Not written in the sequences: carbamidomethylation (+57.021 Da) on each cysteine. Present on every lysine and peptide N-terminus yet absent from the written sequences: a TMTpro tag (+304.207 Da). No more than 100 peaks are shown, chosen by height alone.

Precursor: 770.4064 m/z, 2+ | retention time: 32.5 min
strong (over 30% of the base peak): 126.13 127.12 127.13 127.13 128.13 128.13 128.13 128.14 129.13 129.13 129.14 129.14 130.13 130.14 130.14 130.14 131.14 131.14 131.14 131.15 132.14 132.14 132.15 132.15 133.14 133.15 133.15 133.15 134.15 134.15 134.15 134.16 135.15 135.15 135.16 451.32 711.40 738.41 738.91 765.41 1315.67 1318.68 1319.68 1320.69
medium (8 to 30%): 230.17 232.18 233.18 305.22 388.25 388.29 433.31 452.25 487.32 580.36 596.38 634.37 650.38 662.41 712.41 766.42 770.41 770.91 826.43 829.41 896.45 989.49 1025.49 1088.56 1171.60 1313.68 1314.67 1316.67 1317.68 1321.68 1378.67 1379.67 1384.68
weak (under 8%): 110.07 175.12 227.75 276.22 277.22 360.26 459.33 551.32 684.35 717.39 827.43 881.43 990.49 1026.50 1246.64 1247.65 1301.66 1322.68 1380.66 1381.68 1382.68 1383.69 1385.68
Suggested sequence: M[+15.9949]VYDMEK
Confidence: almost certain
Modified residues: oxidation on M1; Calculated monoisotopic mass: 1538.7970 Da; Error: +0.8 ppm; Share of listed intensity explained: 84%; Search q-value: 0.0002; From protein: Nicastrin (NCSTN, Q92542); Species: Homo sapiens; Residues whose order the peaks leave open: none
Explained peaks:
tag reporter: 129.14
tag reporter: 130.14
tag reporter: 131.14
tag reporter: 128.13
tag reporter: 128.14
tag reporter: 131.15
tag reporter: 130.14
tag reporter: 129.13
tag reporter: 127.13
parent-64^2+: 738.41
tag reporter: 127.12
tag reporter: 130.13
tag reporter: 132.14
tag reporter: 128.13
tag reporter: 130.14
tag reporter: 132.15
tag reporter: 133.15
tag reporter: 127.13
tag reporter: 129.13
tag reporter: 134.15
tag reporter: 134.15
tag reporter: 129.14
tag reporter: 135.16
tag reporter: 133.15
tag reporter: 126.13
tag reporter: 135.15
tag reporter: 133.14
tag reporter: 128.13
tag reporter: 134.16
tag reporter: 132.15
parent-64^2+ isotope: 738.91
tag reporter: 133.15
tag reporter: 134.15
tag reporter: 131.14
tag reporter: 132.14
tag reporter: 135.15
b4-64: 765.41
y3: 711.40
y1: 451.32
tag reporter: 131.14
y1-18: 433.31
parent^2+: 770.41
whole tag: 305.22
y5: 989.49
y4: 826.43
b1: 452.25
b2-64: 487.32
y2: 580.36
b6-64: 1025.49
b5-64: 896.45
b3-64: 650.38
b4: 829.41
y6: 1088.56
b4-64 isotope: 766.42
parent^2+ isotope: 770.91
y3 isotope: 712.41
y5 isotope: 990.49
b2: 551.32
b6-64 isotope: 1026.50
y4 isotope: 827.43

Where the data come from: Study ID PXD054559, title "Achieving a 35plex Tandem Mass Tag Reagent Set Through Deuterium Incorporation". Sampled organism(s): Homo sapiens. Recorded for this sample: material: cells. Digested with trypsin. Dissociation method: HCD.